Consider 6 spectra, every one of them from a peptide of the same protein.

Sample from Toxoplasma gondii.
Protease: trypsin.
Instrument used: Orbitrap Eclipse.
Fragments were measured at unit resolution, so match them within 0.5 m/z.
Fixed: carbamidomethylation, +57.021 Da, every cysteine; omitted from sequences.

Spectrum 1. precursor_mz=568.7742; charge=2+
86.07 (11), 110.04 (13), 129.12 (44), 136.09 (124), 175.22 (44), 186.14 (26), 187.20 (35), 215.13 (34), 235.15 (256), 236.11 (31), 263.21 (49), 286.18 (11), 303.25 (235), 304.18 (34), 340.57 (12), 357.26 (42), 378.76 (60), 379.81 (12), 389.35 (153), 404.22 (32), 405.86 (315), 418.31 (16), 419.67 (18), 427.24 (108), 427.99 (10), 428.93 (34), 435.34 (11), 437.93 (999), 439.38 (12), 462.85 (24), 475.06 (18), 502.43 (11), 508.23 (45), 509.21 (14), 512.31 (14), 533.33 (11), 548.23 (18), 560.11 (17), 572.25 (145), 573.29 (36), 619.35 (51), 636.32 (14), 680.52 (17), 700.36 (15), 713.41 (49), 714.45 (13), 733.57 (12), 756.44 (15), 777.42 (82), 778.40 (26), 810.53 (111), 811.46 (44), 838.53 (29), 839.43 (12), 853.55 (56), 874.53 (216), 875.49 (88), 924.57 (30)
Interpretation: YVPPM[Oxidation]DDKR
ID confidence: 99%
Assigned peaks:
- y1, 175.22
- a2, 235.15
- b2, 263.21
- y2, 303.25
- y6^2, 389.35
- y3, 418.31
- y7^2, 437.93
- y6, 777.42
- y6+i, 778.40
- y7, 874.53
- y7+i, 875.49

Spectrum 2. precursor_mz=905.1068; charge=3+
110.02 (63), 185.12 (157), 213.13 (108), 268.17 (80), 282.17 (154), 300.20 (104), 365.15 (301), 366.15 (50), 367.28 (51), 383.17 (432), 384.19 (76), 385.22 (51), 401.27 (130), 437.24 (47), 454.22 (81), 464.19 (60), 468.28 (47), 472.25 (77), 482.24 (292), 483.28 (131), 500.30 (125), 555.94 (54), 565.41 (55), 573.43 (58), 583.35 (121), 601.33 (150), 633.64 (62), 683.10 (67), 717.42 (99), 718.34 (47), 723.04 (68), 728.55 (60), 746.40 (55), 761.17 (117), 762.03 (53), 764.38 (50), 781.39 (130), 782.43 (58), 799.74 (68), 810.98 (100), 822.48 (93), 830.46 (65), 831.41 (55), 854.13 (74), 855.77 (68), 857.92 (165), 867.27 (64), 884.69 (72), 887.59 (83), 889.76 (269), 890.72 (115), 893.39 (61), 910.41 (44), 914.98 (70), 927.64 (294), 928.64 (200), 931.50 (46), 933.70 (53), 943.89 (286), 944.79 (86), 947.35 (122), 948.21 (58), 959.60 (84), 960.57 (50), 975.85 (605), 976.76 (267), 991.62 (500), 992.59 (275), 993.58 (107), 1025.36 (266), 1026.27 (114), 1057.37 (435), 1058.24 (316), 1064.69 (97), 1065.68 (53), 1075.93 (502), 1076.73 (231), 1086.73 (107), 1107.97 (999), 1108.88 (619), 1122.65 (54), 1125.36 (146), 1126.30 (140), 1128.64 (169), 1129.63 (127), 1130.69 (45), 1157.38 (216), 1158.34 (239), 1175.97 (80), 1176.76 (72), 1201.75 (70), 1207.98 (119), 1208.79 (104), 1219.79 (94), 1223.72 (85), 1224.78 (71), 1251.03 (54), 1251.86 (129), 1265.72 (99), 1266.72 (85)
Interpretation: DPSTVTYGDASVGVVHHPLPAAGM[Oxidation]YR
ID confidence: 99%
Assigned peaks:
- Imm-H, 110.02
- a2, 185.12
- b2, 213.13
- b3-H2O, 282.17
- b3, 300.20
- b4-H2O, 383.17
- b4-H2O+i, 384.19
- b4, 401.27
- y3-NH3, 468.28
- b5-H2O, 482.24
- b5, 500.30
- b6-H2O, 583.35
- b6, 601.33
- y12^2, 683.10
- b7-H2O, 746.40
- y14^2, 761.17
- y7, 781.39
- y7+i, 782.43
- y16^2, 854.13
- y17^2, 889.76
- b18^2, 910.41
- y18^2, 947.35
- y19^2, 975.85
- y9, 991.62
- y9+i, 992.59
- y20^2, 1057.37
- b22^2, 1086.73
- y21^2, 1107.97
- y10, 1128.64
- y10+i, 1129.63
- y22^2, 1157.38
- y23^2, 1207.98
- y11, 1265.72
- y11+i, 1266.72

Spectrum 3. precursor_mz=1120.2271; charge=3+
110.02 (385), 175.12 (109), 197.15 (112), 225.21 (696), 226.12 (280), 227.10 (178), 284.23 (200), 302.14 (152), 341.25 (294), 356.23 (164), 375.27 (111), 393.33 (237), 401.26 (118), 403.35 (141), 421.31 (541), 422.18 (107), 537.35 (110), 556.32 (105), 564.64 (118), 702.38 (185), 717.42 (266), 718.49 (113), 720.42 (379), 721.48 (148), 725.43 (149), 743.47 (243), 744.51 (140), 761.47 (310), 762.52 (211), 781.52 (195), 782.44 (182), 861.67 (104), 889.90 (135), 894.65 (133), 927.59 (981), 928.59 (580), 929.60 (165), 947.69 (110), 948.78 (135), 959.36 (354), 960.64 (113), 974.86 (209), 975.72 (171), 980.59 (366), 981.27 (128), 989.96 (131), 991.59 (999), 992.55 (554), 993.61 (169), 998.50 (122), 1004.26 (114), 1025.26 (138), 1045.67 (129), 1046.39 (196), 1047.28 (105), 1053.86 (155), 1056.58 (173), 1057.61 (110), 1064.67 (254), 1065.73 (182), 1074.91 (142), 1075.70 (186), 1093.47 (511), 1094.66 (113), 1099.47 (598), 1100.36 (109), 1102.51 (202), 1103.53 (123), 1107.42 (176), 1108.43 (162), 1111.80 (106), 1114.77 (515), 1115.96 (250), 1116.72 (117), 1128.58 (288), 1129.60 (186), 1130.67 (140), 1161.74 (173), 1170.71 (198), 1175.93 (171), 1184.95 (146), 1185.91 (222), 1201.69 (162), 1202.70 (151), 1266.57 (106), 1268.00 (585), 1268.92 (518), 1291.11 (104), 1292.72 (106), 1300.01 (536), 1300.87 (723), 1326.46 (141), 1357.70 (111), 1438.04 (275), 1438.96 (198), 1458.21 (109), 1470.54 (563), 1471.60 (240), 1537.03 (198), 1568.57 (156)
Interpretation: HSPVPKDPSTVTYGDASVGVVHHPLPAAGM[Oxidation]YR
ID confidence: 99%
Assigned peaks:
- Imm-H, 110.02
- y1, 175.12
- a2, 197.15
- b2, 225.21
- a4, 393.33
- b4, 421.31
- b4+i, 422.18
- b7-H2O, 743.47
- b7-H2O+i, 744.51
- b7, 761.47
- y7, 781.52
- b17-H2O^2, 861.67
- y8, 894.65
- b9-H2O, 927.59
- b9-H2O+i, 928.59
- b19^2, 948.78
- y28^3, 980.59
- y9, 991.59
- y9+i, 992.55
- y31^3, 1074.91
- y10, 1128.58
- y10+i, 1129.60
- b23^2, 1184.95
- y25^2, 1300.01
- b29^2, 1438.04

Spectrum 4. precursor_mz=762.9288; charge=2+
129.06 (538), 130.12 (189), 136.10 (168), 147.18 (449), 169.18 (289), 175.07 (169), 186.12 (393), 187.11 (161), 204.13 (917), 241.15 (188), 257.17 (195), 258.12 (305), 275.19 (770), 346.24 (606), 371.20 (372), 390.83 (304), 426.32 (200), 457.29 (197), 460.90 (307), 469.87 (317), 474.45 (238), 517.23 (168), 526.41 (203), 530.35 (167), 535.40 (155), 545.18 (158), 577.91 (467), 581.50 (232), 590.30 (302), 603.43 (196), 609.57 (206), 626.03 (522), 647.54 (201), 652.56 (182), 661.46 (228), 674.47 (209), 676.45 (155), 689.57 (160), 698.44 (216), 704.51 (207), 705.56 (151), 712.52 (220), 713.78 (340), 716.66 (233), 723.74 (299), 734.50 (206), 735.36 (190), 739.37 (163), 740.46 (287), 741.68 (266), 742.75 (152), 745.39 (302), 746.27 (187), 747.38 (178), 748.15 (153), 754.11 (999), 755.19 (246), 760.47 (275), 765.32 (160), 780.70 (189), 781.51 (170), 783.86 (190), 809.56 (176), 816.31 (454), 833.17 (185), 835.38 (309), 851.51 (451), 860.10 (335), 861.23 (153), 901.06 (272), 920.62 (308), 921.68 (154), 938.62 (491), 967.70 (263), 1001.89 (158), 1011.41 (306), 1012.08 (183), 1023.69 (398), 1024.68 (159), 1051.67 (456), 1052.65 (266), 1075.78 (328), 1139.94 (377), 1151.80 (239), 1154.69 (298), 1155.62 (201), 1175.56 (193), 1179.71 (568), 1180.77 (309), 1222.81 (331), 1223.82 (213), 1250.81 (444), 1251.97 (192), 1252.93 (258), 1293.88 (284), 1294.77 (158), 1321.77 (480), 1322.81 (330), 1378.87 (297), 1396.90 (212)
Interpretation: TRLPPSAGASIQAAGK
ID confidence: 99%
Assigned peaks:
- y1-H2O, 129.06
- y1, 147.18
- y2-H2O, 186.12
- y2, 204.13
- b2-NH3, 241.15
- y3-H2O, 257.17
- b2, 258.12
- y3, 275.19
- y4, 346.24
- b3, 371.20
- b8^2, 390.83
- y5-NH3, 457.29
- b10^2, 469.87
- y5, 474.45
- y13^2, 577.91
- b13^2, 626.03
- b6 or b14-H2O^2, 652.56
- y7, 674.47
- y15^2, 712.52
- y8, 745.39
- y8+i, 746.27
- p-H2O^2, 754.11
- b9, 851.51
- b10, 938.62
- b11, 1051.67
- b11+i, 1052.65
- y13, 1154.69
- y13+i, 1155.62
- b12, 1179.71
- b12+i, 1180.77
- b13, 1250.81
- b13+i, 1251.97
- b14, 1321.77
- b14+i, 1322.81
- b15, 1378.87

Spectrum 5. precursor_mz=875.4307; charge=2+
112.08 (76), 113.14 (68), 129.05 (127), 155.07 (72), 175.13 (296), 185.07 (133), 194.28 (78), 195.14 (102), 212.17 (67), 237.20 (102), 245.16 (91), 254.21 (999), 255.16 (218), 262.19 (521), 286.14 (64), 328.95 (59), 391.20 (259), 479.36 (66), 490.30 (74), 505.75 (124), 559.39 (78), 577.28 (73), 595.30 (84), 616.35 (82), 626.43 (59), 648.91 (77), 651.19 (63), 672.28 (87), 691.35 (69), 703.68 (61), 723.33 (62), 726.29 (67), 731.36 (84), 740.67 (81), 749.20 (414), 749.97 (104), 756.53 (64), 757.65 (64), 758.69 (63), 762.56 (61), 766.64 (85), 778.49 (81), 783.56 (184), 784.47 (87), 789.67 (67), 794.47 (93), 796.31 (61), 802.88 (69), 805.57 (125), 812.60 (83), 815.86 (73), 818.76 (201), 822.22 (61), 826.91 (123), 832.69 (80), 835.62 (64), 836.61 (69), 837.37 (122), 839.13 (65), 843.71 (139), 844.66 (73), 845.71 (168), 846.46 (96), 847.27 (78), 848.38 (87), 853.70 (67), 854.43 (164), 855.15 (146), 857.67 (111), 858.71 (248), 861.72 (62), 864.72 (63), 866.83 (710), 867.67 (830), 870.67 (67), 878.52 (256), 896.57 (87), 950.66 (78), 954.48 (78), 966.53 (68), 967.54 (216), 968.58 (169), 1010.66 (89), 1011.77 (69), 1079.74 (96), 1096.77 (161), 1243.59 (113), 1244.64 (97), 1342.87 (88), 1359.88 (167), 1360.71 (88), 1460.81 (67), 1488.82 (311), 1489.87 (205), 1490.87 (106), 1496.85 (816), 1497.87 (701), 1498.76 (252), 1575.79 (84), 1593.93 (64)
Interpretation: PRPGVFELNYGEESR
ID confidence: 99%
Assigned peaks:
- y1, 175.13
- b2-NH3, 237.20
- y2-NH3, 245.16
- b2, 254.21
- y2, 262.19
- y3 or b4-NH3, 391.20
- a5, 479.36
- b5-NH3, 490.30
- y5-H2O, 559.39
- y5, 577.28
- a6, 626.43
- y6-NH3, 723.33
- y13^2, 749.20
- b7, 783.56
- b7+i, 784.47
- y14^2, 826.91
- y7-H2O, 836.61
- y7-NH3, 837.37
- y7, 854.43
- p-H2O^2, 866.83
- b8-H2O, 878.52
- b8, 896.57
- y8, 967.54
- y8+i, 968.58
- b9, 1010.66
- b9+i, 1011.77
- y9, 1096.77
- y10, 1243.59
- y10+i, 1244.64
- y11 or b12-NH3, 1342.87
- b12, 1359.88
- b12+i, 1360.71
- a13, 1460.81
- b13, 1488.82
- b13+i, 1489.87
- y13, 1496.85
- y13+i, 1497.87
- b14, 1575.79

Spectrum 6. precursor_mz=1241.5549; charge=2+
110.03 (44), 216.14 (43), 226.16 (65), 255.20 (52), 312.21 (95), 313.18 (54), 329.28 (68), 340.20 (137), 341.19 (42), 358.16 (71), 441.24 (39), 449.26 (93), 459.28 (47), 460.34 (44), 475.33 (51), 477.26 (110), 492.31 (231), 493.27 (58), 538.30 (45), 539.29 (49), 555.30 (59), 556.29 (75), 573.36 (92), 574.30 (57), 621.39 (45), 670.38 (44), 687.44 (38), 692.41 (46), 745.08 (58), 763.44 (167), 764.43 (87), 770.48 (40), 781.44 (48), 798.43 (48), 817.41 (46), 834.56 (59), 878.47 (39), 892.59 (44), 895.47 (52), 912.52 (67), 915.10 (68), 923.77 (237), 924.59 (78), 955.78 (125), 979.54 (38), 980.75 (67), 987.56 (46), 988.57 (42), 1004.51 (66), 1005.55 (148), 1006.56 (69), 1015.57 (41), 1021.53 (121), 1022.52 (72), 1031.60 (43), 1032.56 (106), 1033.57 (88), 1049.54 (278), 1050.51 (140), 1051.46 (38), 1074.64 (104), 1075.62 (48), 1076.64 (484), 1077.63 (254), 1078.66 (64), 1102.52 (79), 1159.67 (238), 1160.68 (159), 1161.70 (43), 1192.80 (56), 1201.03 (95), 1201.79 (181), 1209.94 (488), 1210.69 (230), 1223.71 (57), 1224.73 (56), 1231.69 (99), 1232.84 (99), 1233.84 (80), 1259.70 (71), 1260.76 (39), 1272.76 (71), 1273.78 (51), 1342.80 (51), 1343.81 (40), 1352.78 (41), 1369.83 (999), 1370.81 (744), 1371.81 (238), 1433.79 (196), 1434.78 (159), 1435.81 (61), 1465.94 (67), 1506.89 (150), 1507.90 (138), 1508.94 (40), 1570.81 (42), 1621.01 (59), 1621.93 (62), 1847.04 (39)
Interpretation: SQGGENPQNHPIM[Oxidation]PSEAAEYGPR
ID confidence: 99%
Assigned peaks:
- Imm-H, 110.03
- b2, 216.14
- b4-H2O or y3-NH3, 312.21
- y3, 329.28
- b5-H2O, 441.24
- b5, 459.28
- y4-NH3, 475.33
- y4, 492.31
- y4+i, 493.27
- b6-H2O, 555.30
- b6-NH3, 556.29
- b6, 573.36
- y5, 621.39
- b7, 670.38
- y6, 692.41
- y7, 763.44
- y7+i, 764.43
- a8, 770.48
- b8-NH3, 781.44
- b8, 798.43
- y8, 892.59
- b9-NH3, 895.47
- b9, 912.52
- y17^2, 955.78
- y9, 979.54
- a10, 1021.53
- b10-H2O, 1031.60
- b10-NH3, 1032.56
- b10-NH3+i, 1033.57
- b10, 1049.54
- b10+i, 1050.51
- y10, 1076.64
- y10+i, 1077.63
- y11, 1223.71
- a12, 1231.69
- b12, 1259.70
- b12+i, 1260.76
- y13, 1433.79
- y13+i, 1434.78
- y14, 1570.81

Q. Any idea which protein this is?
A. Uncharacterized protein (TGME49_235380, S8EZW4).

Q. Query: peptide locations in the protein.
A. PRPGVFELNYGEESR (2-16), HSPVPKDPSTVTYGDASVGVVHHPLPAAGMYR (17-48), DPSTVTYGDASVGVVHHPLPAAGMYR (23-48), YVPPMDDKR (81-89), SQGGENPQNHPIMPSEAAEYGPR (122-144), TRLPPSAGASIQAAGK (240-255).

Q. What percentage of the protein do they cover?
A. Covered: 95 of 583 residues = 16%.